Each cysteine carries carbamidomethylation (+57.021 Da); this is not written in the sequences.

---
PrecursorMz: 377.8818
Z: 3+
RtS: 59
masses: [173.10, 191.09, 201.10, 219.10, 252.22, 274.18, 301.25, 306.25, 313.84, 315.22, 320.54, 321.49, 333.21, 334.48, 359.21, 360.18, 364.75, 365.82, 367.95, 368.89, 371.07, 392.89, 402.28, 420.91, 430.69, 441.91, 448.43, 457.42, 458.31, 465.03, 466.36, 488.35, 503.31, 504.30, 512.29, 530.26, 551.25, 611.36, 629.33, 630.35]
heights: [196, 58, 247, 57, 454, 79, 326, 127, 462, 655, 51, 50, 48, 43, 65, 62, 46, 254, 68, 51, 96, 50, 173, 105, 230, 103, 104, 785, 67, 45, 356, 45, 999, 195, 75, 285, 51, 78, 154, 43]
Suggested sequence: SLIDTVTQVR
Reliability: 99%
Modified residues: none | Calculated mass: 1130.6295 Da | Mass error: -5.3 ppm | Bonds covered: 5 of 9 | Order not fixed by the main ion series: S1-L2, I3-T5, V9-R10
Peak assignments: a2+ 173.10 | b2+ 201.10 | y4++ 252.22 | y2+ 274.18 | b6-H2O++ 306.25 | b6++ 315.22 | b7++ 365.82 | y3+ 402.28 | b8-H2O++ 420.91 | y8-H2O++ 457.42 | y8++ 466.36 | y4+ 503.31 | y4+ isotope 504.30 | b5-H2O+ 512.29 | b5+ 530.26 | b6-H2O+ 611.36 | b6+ 629.33 | b6+ isotope 630.35

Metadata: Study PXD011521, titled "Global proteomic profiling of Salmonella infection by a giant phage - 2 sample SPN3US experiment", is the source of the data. Protein cleavage by trypsin. Instrument used: LTQ Orbitrap Velos. Fragment tolerance: 0.5 m/z.